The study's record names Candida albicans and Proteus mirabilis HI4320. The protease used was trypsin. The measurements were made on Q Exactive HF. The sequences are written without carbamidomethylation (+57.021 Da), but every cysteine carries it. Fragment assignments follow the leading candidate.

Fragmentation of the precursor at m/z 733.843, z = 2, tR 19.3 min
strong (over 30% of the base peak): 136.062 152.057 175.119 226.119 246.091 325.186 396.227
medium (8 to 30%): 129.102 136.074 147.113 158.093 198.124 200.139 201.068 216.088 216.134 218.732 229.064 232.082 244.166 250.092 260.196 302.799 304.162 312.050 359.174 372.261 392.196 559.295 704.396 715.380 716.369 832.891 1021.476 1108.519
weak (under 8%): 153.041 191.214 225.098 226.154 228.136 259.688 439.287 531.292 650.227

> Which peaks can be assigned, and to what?
147.113  y1
244.166  y2
372.261  y3
704.396  y7
1021.476  y10
1108.519  y11
246.091  b2
359.174  b3
129.102  y1-H2O
226.154  y2-H2O
229.064  b2-NH3

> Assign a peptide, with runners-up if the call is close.
MNLSSDDSSASKPK
Reliability: 99%